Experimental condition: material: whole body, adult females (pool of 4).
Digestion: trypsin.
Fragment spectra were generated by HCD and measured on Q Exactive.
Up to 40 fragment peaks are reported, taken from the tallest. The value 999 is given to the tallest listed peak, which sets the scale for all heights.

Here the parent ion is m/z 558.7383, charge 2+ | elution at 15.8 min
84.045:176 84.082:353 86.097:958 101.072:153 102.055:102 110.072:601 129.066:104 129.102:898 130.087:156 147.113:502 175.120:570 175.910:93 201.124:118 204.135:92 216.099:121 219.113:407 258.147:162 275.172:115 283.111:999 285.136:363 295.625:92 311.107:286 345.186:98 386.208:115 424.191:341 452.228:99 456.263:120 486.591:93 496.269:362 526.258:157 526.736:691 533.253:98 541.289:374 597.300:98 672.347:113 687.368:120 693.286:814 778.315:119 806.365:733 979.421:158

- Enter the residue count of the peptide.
  8 residues long.

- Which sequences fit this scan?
    M[Oxidation]YIC[Carbamidomethyl]EEQK (prob. 99%)

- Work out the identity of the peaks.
  * 84.045 = E-H2O immonium
* 84.082 = K-NH3 immonium
* 86.097 = L/I immonium
* 101.072 = Q immonium
* 102.055 = E immonium
* 129.102 = y1-H2O
* 130.087 = y1-NH3
* 147.113 = y1
* 258.147 = y2-NH3
* 275.172 = y2
* 283.111 = a2
* 311.107 = b2
* 386.208 = y3-H2O
* 424.191 = b3
* 533.253 = y4
* 693.286 = y5
* 806.365 = y6

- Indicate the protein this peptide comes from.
  Troponin I (PSYICH_LOCUS2233, A0A9P0G3I4), residues 103 to 110.

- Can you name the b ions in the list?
  b2 and b3.

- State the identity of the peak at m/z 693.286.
  m/z 693.286 is identified as y5, representing the last 5 residues (CEEQK), charge 1+.